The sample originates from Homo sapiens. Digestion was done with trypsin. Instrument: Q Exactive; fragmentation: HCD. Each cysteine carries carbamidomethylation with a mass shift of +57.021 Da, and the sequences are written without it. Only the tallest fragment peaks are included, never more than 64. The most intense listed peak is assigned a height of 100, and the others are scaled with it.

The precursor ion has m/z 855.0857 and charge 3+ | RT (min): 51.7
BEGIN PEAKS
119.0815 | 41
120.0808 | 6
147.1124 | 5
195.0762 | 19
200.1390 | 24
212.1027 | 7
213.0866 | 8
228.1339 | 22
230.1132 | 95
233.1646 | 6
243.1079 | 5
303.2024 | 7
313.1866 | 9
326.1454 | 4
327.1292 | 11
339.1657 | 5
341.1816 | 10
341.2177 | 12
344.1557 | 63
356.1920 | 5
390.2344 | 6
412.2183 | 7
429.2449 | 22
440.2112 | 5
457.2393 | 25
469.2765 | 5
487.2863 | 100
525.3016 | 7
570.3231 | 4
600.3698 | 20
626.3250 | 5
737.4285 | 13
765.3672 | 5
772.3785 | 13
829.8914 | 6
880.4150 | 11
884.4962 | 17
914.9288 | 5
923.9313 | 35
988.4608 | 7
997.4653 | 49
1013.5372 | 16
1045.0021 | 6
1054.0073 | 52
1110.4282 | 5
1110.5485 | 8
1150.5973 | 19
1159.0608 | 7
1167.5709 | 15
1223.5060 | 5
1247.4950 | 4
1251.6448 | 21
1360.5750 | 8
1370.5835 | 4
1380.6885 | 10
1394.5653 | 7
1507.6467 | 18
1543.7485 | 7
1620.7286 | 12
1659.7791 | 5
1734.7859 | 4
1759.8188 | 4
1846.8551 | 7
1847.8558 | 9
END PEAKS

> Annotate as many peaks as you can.
120.0808 immonium F
147.1124 y1
200.1390 internal-NI-CO
212.1027 b2-H2O
213.0866 b2-NH3
228.1339 internal-NI
230.1132 b2
243.1079 internal-QN
303.2024 y3
326.1454 b3-H2O
327.1292 b3-NH3
341.1816 internal-PSGV
341.2177 internal-NIL
344.1557 b3
356.1920 internal-QNI
390.2344 y4
429.2449 a4
440.2112 b4-NH3
457.2393 b4
469.2765 y5-H2O
487.2863 y5
570.3231 b5
600.3698 y6
626.3250 y11++
737.4285 y7
772.3785 y13++
829.8914 y14++
880.4150 y15++
884.4962 y8
914.9288 y16-H2O++
923.9313 y16++
988.4608 y17-H2O++
997.4653 y17++
1013.5372 y9
1045.0021 y18-H2O++
1054.0073 y18++
1110.5485 y19++
1150.5973 y10
1159.0608 y20-NH3++
1167.5709 y20++
1251.6448 y11
1380.6885 y12
1543.7485 y13
1759.8188 y15
1846.8551 y16
1847.8558 y16 M+1

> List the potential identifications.
TQNILFSTDYETHEFHLPSGVK
Est. probability: 0.99

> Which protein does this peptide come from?
Beta-sarcoglycan (SGCB, Q16585), residues 175 to 196.

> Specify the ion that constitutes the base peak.
The ion y5 accounts for m/z 487.2863: the last 5 residues (PSGVK), charge 1+.

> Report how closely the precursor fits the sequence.
Since the calculated m/z is 855.0870, the error works out to -1.5 ppm.

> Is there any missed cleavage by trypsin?
No site was missed.